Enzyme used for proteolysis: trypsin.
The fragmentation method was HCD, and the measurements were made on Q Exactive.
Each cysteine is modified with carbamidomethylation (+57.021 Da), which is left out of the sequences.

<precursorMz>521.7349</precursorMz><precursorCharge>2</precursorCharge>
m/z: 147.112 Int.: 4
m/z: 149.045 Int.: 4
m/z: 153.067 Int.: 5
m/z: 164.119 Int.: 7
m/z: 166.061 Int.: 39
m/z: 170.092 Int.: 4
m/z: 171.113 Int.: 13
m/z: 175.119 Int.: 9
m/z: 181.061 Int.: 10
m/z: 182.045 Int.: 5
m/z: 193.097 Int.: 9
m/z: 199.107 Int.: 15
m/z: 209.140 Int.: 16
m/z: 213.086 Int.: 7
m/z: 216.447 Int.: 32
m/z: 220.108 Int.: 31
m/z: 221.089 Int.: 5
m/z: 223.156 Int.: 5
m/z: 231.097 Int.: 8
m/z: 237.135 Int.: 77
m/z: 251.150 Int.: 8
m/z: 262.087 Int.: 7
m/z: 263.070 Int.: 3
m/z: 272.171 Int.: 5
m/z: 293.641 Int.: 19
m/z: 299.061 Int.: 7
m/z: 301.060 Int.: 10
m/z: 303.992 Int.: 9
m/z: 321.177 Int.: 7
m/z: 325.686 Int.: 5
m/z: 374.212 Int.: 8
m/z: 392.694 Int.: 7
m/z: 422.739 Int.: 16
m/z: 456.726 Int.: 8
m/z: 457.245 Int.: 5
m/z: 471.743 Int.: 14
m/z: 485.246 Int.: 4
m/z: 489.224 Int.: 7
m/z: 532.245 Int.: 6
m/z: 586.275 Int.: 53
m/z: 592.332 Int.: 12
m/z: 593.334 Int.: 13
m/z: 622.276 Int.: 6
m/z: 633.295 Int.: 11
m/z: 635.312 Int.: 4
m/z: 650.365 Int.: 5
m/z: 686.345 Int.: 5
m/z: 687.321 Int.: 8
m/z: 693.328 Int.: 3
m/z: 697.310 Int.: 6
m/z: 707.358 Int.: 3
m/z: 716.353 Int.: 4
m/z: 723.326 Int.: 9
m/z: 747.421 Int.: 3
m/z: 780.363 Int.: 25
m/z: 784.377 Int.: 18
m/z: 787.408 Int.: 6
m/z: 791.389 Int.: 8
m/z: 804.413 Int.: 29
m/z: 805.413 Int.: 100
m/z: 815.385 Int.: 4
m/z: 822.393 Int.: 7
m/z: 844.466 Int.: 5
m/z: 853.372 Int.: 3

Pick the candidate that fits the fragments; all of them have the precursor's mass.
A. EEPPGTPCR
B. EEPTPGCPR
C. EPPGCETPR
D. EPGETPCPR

(B)
Matched ions (b and y): 4 for A, 8 for B, 2 for C and 2 for D.

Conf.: 99%
Fragment ions: y1 +R (175.119), y2 +P (272.171), y4 +GC (489.224), y5 +P (586.275), y5^2 (293.641), y6 +T (687.321), y7 +P (784.377), y7^2 (392.694), a2 (231.097)
Probable second peptide in the scan: VHPDTGISSK/2 at m/z 520.77, with y1 (147.112), b2 (237.135), y3 (321.177), y6 (592.332), y7 (707.358), y8 (804.413)